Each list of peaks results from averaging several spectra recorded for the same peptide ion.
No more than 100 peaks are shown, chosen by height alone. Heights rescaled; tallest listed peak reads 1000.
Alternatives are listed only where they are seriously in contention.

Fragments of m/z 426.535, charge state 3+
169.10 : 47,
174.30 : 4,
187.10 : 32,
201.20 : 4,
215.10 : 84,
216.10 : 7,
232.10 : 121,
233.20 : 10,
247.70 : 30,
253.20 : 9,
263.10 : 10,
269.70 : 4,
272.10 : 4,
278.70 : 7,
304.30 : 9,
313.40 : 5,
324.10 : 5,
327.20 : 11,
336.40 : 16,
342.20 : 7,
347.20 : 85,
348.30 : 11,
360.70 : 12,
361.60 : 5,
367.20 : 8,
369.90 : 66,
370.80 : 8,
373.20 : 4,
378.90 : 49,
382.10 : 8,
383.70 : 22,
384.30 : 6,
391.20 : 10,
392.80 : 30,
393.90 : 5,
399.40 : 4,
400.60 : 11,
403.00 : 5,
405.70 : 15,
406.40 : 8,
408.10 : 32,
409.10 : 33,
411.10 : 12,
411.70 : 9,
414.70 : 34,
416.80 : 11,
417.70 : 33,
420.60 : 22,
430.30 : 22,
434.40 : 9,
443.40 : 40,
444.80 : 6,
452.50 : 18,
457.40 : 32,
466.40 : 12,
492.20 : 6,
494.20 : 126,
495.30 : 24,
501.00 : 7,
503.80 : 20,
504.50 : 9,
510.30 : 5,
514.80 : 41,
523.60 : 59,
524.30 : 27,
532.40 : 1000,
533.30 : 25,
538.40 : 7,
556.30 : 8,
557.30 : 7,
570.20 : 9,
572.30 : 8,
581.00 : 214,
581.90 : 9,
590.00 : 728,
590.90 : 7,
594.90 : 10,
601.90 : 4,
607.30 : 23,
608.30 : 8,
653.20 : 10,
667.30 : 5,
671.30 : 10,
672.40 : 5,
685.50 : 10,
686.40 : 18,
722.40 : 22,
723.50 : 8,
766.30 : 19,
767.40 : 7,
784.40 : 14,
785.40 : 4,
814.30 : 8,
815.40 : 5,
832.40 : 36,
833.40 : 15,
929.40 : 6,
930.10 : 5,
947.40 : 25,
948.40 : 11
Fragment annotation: 232.10 (y2); 347.20 (y3); 494.20 (y4); 247.70 (y4++); 607.30 (y5); 722.40 (y6); 430.30 (y7++); 503.80 (y8++); 532.40 (y9++); 590.00 (y10++); 215.10 (b2); 392.80 (b7++); 581.00 (y10-H2O++); 383.70 (b7-H2O++); 514.80 (b9-H2O++); 187.10 (a2); 495.30 (y4 13C); 608.30 (y5 13C); 723.50 (y6 13C)
What it could be:
  VDGFHDIFDGR | almost certain, 99%
Formula: C57H80N16O18; Calculated monoisotopic mass: 1276.5836 Da; Bonds covered: 9 of 10; Protein: Uncharacterized helicase C694.02 (SPAC694.02, Q9P7T8)

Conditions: Sample: Schizosaccharomyces pombe. Precursors were fragmented using CID. Expect fragment mass errors of up to 0.5 m/z.